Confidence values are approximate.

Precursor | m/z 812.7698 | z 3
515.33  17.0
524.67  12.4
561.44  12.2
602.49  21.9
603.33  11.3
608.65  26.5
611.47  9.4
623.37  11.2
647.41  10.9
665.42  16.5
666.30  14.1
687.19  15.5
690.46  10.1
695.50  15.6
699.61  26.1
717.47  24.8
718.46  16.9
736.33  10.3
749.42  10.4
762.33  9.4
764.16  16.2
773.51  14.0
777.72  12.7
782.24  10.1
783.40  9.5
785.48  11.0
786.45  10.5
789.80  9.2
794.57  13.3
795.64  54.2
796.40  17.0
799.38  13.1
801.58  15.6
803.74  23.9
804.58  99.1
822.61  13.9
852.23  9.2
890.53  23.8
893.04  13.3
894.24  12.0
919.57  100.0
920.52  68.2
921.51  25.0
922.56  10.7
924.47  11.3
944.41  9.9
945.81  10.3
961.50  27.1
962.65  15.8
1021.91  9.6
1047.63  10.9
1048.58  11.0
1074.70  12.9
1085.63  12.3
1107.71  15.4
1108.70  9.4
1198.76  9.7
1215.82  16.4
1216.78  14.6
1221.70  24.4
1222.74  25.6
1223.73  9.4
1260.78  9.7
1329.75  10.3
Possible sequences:
* AAPRPGAQASSINPAKPNFAAMLR, very likely, 90%
Modified residues: none
Elemental formula: C106H174N34O30S
Theoretical neutral mass: 2435.2856 Da
Precursor mass error: +0.8 ppm
Share of listed intensity explained: 42%
Bonds covered: 8 of 23
Source protein: Smr domain-containing protein (CHLRE_10g418400v5, A0A2K3D8Y7)
Protein positions: 500-523
Protein's organism: Chlamydomonas reinhardtii
Residues whose order the peaks leave open: A1-G6, A7-Q8, A9-I12, P14-A15, N18-F19, A20-R24
Matched peaks:
* 919.57 = y_8
* 804.58 = y_7-H2O
* 920.52 = y_8 isotope
* 1221.70 = b_13
* 890.53 = b_10-NH3
* 665.42 = y_12^2+
* 1215.82 = y_11
* 695.50 = b_15^2+
* 1107.71 = b_12
* 1216.78 = y_11 isotope
* 822.61 = y_7
* 561.44 = y_5
* 1047.63 = y_9
* 749.42 = b_8
* 1329.75 = y_12
* 690.46 = y_6-H2O
* 944.41 = y_18^2+
* 1198.76 = y_11-NH3
* 611.47 = b_13^2+
* 1108.70 = b_12 isotope

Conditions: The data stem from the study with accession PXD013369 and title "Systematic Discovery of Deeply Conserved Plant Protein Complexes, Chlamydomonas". The specimen is from Chlamydomonas reinhardtii. Sample conditions: run type: fraction series; strain: UTEX 2337 (cell wall-less); material: whole cells; extract: nuclear extract (CelLytic PN kit); method: size exclusion fractionation (BioSep-SEC-s4000), Orbitrap Fusion; fraction: 27. The enzyme used for digestion was trypsin. Fragment masses are of low resolution, good to about 0.5 m/z.